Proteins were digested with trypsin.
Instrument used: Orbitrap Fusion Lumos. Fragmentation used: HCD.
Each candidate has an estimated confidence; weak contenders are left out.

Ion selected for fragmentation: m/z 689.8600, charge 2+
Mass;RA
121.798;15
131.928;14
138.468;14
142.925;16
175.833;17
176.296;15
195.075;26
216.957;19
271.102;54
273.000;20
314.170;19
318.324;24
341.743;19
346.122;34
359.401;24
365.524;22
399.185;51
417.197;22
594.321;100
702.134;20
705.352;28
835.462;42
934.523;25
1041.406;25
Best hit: ETDVVLQPLLHD - 0.90
Monoisotopic mass: 1377.7140 Da; Error: -6.2 ppm; Matched intensity: 45%; Backbone bonds with an ion: 5 of 11; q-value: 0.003; Measured neutral mass: 1377.705 Da; Stretches of unproven order: E1-D3, L6-Q7, P8-L10, H11-D12
Assignments:
271.102 → y2
594.321 → y5
835.462 → y7
934.523 → y8
346.122 → b3
705.352 → y6-NH3
314.170 → int DVV